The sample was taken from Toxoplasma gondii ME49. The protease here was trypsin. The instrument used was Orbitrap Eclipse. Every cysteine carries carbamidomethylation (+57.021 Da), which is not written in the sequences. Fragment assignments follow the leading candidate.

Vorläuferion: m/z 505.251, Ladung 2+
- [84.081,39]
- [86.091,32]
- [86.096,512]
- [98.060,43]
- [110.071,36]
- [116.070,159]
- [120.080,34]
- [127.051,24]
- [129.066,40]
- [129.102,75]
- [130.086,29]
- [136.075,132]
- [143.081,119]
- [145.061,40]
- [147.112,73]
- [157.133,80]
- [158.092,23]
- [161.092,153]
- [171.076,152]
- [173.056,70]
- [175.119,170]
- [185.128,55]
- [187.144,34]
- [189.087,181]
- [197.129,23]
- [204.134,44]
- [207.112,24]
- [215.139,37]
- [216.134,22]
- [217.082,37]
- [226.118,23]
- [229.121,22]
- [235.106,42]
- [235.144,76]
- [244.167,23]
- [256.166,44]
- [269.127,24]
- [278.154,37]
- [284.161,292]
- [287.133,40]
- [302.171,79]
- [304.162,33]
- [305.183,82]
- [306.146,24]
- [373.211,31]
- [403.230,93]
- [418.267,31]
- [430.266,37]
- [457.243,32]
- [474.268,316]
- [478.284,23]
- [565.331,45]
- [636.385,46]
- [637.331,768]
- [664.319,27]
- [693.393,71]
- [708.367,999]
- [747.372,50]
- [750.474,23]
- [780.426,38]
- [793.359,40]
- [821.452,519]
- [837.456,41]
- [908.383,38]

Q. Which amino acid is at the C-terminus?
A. Residue: lysine (K).

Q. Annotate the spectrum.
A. 147.11 = y1 +K; 204.13 = y2 +G; 305.18 = y3 +T; 418.27 = y4 +L; 565.33 = y5 +F; 693.39 = y7 +GA; 780.43 = y8 +S; 837.46 = y9 +G; 173.06 = b2 +DG; 129.10 = y1-H2O; 130.09 = y1-NH3; 145.06 = a2; 84.08 = K-NH3 immonium; 86.10 = L/I immonium; 120.08 = F immonium

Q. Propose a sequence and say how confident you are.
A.
1. DGGSGAFLTGK (99%)